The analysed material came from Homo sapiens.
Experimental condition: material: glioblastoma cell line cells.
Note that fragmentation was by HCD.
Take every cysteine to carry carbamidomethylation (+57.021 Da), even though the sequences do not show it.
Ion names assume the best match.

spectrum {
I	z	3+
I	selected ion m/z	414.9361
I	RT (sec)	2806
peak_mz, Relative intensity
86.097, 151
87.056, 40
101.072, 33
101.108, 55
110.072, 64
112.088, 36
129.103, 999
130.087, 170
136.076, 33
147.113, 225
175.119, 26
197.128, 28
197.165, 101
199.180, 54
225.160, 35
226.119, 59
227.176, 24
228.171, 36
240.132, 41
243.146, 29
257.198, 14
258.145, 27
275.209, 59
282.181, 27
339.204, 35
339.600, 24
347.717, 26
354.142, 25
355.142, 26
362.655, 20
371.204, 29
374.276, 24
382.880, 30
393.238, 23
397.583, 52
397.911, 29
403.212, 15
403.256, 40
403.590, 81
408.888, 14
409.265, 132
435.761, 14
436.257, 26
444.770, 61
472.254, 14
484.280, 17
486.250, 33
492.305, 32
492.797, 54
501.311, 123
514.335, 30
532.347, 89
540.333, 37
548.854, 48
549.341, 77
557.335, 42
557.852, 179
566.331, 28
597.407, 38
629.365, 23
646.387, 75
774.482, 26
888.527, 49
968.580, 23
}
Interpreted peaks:
* 147.113 = y1 +K
* 275.209 = y2 +K
* 374.276 = y3 +V
* 532.347 = y5 +GT
* 646.387 = y6 +N
* 774.482 = y7 +K
* 888.527 = y8 +N
* 444.770 = y8(2+)
* 501.311 = y9(2+) +L
* 557.852 = y10(2+) +L
* 597.407 = b5
* 968.580 = b9
* 548.854 = b10(2+) +K
* 129.103 = y1-H2O
* 130.087 = y1-NH3
* 257.198 = y2-H2O
* 514.335 = y5-H2O
* 629.365 = y6-NH3
* 435.761 = y8-H2O(2+)
* 436.257 = y8-NH3(2+)
* 492.305 = y9-H2O(2+)
* 492.797 = y9-NH3(2+)
* 549.341 = y10-NH3(2+)
* 225.160 = b2-NH3
* 347.717 = b6-NH3(2+)
* 540.333 = b10-NH3(2+)
* 101.108 = a1
* 409.265 = parent-NH3(3+)
* 199.180 = int(LL-CO)
* 227.176 = int(LL)
* 228.171 = int(VK)
* 240.132 = int(GTV-H2O)
* 243.146 = int(NK)
* 258.145 = int(GTV)
* 86.097 = Imm-L/I
* 87.056 = Imm-N
Interpretation: KLLNKNGTVKK
Assignment confidence: 99%
Mods: none
Precursor mass error: +3.6 ppm
Share of listed intensity explained: 76%
Source protein: Histone deacetylase complex subunit SAP130 (SAP130, Q9H0E3)
Neutral mass: 1241.786 Da
Stretches of unproven order: G7-T8